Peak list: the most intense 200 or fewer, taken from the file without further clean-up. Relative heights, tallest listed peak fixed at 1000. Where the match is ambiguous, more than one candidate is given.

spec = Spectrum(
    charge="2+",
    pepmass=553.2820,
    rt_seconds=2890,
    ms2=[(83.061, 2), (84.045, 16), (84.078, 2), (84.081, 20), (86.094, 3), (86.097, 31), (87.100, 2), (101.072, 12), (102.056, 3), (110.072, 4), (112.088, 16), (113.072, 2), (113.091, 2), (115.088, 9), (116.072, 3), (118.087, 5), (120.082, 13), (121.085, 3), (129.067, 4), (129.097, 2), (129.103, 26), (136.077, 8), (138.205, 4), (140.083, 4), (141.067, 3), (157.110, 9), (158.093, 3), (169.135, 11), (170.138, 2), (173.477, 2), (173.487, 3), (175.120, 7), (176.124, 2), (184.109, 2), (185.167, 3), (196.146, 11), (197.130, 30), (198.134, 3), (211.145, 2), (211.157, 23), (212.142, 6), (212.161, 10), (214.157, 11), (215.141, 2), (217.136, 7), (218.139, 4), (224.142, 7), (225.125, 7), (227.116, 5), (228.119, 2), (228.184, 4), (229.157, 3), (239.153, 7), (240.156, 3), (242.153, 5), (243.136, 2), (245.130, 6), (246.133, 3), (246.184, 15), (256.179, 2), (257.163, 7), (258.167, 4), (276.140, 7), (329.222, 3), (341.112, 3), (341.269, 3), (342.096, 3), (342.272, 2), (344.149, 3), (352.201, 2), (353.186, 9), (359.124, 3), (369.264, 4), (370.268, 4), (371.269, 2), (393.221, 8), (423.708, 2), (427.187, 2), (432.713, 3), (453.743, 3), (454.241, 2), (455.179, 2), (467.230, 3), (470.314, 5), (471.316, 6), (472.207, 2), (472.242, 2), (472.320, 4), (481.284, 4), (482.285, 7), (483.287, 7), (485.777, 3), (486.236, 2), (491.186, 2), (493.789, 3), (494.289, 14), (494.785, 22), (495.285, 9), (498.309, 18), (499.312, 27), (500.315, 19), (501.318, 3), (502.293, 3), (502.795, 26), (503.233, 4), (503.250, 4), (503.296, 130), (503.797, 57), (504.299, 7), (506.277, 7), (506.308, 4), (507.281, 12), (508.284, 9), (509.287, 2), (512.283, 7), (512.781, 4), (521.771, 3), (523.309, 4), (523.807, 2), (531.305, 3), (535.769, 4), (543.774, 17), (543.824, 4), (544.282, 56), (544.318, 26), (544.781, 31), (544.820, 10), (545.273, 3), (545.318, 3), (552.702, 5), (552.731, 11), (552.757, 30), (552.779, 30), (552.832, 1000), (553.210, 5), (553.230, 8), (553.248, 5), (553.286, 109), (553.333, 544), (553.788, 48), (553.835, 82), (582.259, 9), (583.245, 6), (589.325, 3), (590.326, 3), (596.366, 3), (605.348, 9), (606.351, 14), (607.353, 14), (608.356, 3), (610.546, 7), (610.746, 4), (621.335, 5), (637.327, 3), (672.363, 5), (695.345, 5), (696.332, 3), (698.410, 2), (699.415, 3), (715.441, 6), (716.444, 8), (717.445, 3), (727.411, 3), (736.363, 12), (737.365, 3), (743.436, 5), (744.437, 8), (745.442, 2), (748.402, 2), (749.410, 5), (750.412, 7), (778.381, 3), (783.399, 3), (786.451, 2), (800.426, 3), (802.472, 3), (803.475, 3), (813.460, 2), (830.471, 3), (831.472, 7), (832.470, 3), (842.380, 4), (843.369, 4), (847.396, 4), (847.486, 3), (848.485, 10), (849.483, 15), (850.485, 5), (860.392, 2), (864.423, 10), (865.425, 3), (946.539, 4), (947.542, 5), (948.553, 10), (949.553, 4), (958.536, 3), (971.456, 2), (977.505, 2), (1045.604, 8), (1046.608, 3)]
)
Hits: {"QLQDDLM(ox)KV": "firm"}
Calculated monoisotopic mass: 1104.5485 Da
Precursor mass error: +0.8 ppm
Residues the ladder does not order: none
Ion assignments: 84.045 [imm Q-NH3], 84.081 [imm K-NH3], 86.097 [imm L/I], 87.100 [imm L/I iso1], 101.072 [a1], 118.087 [y1], 214.157 [a2], 224.142 [b2-H2O], 225.125 [b2-NH3], 229.157 [y2-NH3], 242.153 [b2], 246.184 [y2], 329.222 [y3-CH4SO], 344.149 [internal DDL], 352.201 [b3-H2O], 353.186 [b3-NH3], 359.124 [internal QDD], 393.221 [y3], 423.708 [y7-H2O²⁺], 432.713 [y7²⁺], 467.230 [b4-H2O], 472.207 [internal LQDD], 486.236 [b8-NH3²⁺], 491.186 [internal DDLM(ox)], 506.308 [y4], 544.282 [prec-H2O²⁺], 544.781 [prec-H2O²⁺ iso1], 553.286 [prec²⁺], 553.788 [prec²⁺ iso1], 582.259 [b5-H2O], 583.245 [b5-NH3], 621.335 [y5], 672.363 [y6-CH4SO], 695.345 [b6-H2O], 696.332 [b6-NH3], 736.363 [y6], 737.365 [y6 iso1], 800.426 [y7-CH4SO], 842.380 [b7-H2O], 843.369 [b7-NH3], 847.396 [y7-NH3], 860.392 [b7], 864.423 [y7], 865.425 [y7 iso1], 971.456 [b8-NH3], 977.505 [y8]

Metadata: The sample was prepared from Homo sapiens. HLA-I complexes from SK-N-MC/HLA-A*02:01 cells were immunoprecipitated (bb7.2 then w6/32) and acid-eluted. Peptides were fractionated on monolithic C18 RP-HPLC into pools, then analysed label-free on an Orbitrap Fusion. Conditions of this sample: run type: fraction series; strain: SK-N-MC expressing HLA-A*02:01; material: cells; health: Ewing sarcoma; treatment: interferon gamma; dose: 100 IU/mL; time: 24 h; extract: HLA class I peptides (bb7.2 immunoprecipitation); fraction: 10. Data were acquired on peptides that had not been treated with a protease. Fragmentation was carried out by HCD, with Orbitrap Fusion as the instrument.